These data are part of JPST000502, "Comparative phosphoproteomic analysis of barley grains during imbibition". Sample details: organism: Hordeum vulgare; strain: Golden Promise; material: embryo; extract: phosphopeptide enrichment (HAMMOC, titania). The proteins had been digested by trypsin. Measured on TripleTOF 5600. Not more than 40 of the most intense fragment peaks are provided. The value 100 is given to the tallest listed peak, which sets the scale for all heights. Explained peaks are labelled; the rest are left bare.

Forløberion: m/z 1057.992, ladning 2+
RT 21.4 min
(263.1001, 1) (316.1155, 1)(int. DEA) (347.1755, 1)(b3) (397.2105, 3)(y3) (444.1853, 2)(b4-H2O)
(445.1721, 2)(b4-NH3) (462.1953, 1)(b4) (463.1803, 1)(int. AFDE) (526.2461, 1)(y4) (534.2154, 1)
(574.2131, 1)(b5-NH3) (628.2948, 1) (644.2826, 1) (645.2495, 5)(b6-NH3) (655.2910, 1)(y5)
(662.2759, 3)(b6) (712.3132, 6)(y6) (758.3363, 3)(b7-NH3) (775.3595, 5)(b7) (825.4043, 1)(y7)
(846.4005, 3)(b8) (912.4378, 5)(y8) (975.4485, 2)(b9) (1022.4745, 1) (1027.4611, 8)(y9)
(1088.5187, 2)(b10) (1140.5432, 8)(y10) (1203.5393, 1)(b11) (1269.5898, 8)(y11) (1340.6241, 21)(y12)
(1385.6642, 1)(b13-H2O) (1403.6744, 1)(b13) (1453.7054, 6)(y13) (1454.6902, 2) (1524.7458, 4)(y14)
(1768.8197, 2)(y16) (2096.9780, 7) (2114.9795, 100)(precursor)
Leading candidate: QAFDEAIAELDSLGEESYK
Assignment confidence: 0.99
Calculated monoisotopic mass: 2113.9692 Da; Bond coverage: 14 of 18; Measured neutral mass: 2113.969 Da; Residues the ladder does not order: Q1-F3, S17-K19